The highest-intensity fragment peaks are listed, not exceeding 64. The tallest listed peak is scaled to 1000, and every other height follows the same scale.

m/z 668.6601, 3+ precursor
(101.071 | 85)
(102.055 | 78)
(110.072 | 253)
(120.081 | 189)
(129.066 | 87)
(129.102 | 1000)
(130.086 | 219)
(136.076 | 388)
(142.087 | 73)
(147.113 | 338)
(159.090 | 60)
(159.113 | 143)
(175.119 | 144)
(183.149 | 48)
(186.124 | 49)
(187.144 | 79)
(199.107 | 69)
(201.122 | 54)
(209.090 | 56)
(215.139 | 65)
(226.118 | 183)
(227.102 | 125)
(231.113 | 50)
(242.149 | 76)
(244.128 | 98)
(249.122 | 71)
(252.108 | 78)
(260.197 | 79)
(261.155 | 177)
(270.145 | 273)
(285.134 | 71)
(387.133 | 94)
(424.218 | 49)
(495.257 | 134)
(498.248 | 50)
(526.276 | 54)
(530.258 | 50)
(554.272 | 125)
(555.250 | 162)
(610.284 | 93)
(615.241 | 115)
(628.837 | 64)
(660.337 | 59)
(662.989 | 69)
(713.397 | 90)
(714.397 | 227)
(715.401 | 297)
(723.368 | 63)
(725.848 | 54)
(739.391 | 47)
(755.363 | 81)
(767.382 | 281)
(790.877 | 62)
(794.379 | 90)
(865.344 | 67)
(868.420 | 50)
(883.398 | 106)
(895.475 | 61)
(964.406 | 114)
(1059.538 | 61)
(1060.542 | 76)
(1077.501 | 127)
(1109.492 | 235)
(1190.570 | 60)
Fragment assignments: y1 +K (147.11), y2 +N (261.16), y3 +Y (424.22), y4 +A (495.26), y5 +D (610.28), y6 +L (723.37), y7 +C[Carbamidomethyl] (883.40), y9 +PE (1109.49), y9++ (555.25), y12++ +NVK (725.85), y13++ +H (794.38), b1 +[Formyl]-L (142.09), b2 +Q (270.15), b4 +FH (554.27), b6 +NV (767.38), b7 +K (895.48), b12++ (755.36), b13++ +A (790.88), y1-H2O (129.10), y1-NH3 (130.09), y2-NH3 (244.13), a2 (242.15), a4 (526.28), a6 (739.39), precursor-NH3+++ (662.99), internal PE-CO (199.11), internal PE-H2O (209.09), internal PE (227.10), internal HN (252.11), internal FH (285.13), internal PEC[Carbamidomethyl] (387.13), internal FHNV (498.25), internal PEC[Carbamidomethyl]LD (615.24), immonium Q (101.07), immonium E (102.06), immonium H (110.07), immonium F (120.08), immonium Y (136.08)
Best candidate: [Formyl]-LQFHNVKPEC[Carbamidomethyl]LDAYNK, 0.85; alternatively anything else, 0.15
PTMs: formylation on the N-terminus and carbamidomethylation on C10
Mass error: +0.7 ppm
Explained intensity: 70%
Cleavages seen: 13 of 15
Species: Mus musculus

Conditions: Species: Mus musculus. The sample: genotype: wild type; material: skeletal muscle; extract: integral membrane fraction (carbonate-extracted); time: adult. Enzyme: trypsin.